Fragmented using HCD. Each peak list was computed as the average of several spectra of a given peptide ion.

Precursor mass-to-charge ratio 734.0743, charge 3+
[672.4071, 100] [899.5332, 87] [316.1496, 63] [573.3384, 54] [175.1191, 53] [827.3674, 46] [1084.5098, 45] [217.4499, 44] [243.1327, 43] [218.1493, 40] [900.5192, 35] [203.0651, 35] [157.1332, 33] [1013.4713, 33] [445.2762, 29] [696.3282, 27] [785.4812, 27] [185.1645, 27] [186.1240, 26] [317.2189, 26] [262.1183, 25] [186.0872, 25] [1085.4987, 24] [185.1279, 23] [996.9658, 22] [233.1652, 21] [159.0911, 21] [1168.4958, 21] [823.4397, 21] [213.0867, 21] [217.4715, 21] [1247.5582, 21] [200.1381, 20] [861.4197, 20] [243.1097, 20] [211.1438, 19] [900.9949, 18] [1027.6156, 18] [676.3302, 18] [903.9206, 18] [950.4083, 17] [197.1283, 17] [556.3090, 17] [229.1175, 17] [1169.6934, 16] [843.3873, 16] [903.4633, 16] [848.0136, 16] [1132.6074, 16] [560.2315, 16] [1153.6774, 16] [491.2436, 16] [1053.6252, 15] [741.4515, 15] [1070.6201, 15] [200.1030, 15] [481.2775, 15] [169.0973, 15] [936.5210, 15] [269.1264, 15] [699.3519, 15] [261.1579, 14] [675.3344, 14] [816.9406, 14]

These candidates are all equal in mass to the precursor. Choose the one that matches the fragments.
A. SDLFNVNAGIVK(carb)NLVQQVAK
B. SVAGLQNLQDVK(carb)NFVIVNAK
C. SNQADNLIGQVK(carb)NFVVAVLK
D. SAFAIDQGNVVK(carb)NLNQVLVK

(A)
The b and y ion matches total 13 for A, 2 for B, 2 for C and 0 for D.

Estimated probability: 99%
Fragment annotation: y6 = 672.4071, y8 = 899.5332, b3 = 316.1496, y5 = 573.3384, y2 = 218.1493, b2 = 203.0651, y4 = 445.2762, y7 = 785.4812, y3 = 317.2189, y2-H2O = 200.1381, b8 = 861.4197, int NAG = 243.1097, b6 = 676.3302, y5-NH3 = 556.3090, y10 = 1169.6934, b8-H2O = 843.3873, b5-NH3 = 560.2315, y9-NH3 = 1053.6252, y9 = 1070.6201, b13-H2O^2 = 699.3519